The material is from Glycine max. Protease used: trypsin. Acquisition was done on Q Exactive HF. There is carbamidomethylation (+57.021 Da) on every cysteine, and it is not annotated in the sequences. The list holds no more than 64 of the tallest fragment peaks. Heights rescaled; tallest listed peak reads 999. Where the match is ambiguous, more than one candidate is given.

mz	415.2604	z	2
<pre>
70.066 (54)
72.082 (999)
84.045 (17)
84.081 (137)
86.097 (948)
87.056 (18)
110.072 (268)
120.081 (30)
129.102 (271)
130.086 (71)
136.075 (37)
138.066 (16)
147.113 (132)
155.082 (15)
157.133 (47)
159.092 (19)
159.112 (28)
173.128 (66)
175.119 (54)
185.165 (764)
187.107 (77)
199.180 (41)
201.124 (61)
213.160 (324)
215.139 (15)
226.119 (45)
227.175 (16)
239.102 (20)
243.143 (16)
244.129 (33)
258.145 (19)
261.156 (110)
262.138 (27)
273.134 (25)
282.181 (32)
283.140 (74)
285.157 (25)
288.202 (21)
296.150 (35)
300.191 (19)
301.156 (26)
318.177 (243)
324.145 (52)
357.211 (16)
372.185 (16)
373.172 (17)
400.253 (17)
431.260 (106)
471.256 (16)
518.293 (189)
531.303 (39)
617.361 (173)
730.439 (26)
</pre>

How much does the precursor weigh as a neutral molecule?
828.506 Da, the result of (m/z minus 1.00728) times 2.

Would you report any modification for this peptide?
No.

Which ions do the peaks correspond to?
y1+ at 147.113, y2+ at 261.156, y3+ at 318.177, y4+ at 431.260, y5+ at 518.293, y6+ at 617.361, y7+ at 730.439, b2+ at 213.160, y1-H2O+ at 129.102, y1-NH3+ at 130.086, y2-H2O+ at 243.143, y2-NH3+ at 244.129, y7-NH3++ at 357.211, a2+ at 185.165, internal VS-CO at 159.112, internal SI-CO at 173.128, internal VS at 187.107, internal SI at 201.124, internal SIG at 258.145, internal LVS-H2O at 282.181, internal IGN at 285.157, internal LVS at 300.191, internal SIGN at 372.185, Imm-V at 72.082, Imm-K-NH3 at 84.081, Imm-L/I at 86.097, Imm-N at 87.056

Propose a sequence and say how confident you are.
VLVSIGNK
Match confidence: confident, 99%
Other contenders: none